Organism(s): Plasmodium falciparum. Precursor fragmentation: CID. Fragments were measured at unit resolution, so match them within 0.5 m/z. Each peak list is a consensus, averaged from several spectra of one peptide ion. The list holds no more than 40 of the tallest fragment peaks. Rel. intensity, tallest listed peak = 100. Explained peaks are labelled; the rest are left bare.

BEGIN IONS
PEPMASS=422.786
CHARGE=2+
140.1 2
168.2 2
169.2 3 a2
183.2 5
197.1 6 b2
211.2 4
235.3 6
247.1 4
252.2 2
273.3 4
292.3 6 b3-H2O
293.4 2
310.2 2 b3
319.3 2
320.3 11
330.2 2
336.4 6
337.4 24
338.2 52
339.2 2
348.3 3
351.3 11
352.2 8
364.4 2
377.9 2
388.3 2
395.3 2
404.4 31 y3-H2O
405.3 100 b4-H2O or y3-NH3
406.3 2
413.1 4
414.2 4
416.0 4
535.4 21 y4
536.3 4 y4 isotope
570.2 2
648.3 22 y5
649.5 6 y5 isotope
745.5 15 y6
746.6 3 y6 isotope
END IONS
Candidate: (me2)-APLLFKK
Estimated confidence: fairly confident, 95%
Elemental formula: C43H73N9O8
Theoretical neutral mass: 843.5582 Da
Bond coverage: 3 of 6
Residues whose order the peaks leave open: L4-K7